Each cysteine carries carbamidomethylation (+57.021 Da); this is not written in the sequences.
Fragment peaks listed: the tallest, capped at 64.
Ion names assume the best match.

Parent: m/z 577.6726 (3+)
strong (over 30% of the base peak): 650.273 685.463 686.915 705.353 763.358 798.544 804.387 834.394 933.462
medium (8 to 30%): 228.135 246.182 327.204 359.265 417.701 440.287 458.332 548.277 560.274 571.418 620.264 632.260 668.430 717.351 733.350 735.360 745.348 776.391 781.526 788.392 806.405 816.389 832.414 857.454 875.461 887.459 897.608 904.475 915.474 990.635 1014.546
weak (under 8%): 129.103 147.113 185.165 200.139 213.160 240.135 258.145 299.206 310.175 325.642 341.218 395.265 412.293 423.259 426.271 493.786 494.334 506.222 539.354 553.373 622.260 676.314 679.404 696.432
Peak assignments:
y1 +K 147.113
y2 +V 246.182
y3 +L 359.265
y4 +V 458.332
y5 +L 571.418
y6 +N 685.463
y7 +L 798.544
y8 +V 897.608
b3 +GSI 258.145
b7 650.273
b8 +L 763.358
b9 +A 834.394
b10 +V 933.462
y1-H2O 129.103
y6-NH3 668.430
y7-NH3 781.526
b3-H2O 240.135
b7-H2O 632.260
b8-H2O 745.348
b9-H2O 816.389
a8 735.360
internal-IV-CO 185.165
internal-LN-CO 200.139
internal-IV 213.160
internal-LN 228.135
internal-VLN 327.204
internal-LNL 341.218
internal-VLNL 440.287
Match: GSIVGPDLAVLNLVLVK plus an aluminium ion in place of three protons (+23.958 Da), site not determined - 90%
Protein: 40S ribosomal protein S6 (BN1205_008650, B9PVR5)
Species: Toxoplasma gondii
Neutral mass: 1729.996 Da

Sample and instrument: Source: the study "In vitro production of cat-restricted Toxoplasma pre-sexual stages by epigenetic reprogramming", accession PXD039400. The study's record names Homo sapiens and Toxoplasma gondii RH. Infected human fibroblasts were lysed in cell lysis buffer. Proteins were stacked on a NuPAGE gel and digested in-gel with trypsin. NanoLC-MS/MS used a 200 cm µPAC column, a 360-min gradient and a Q Exactive HF. Recorded for this sample: strain: RH AP2XII-1 mAID / AP2XI-2 mAID; material: infected human foreskin fibroblast cells; genotype: AP2XII-1 and AP2XI-2 conditional double knockdown (auxin-inducible degron); treatment: indole-3-acetic acid (AP2 depletion); time: 48 h; medium: DMEM with 10% fetal bovine serum. Digestion was done with trypsin. MS used: Q Exactive HF.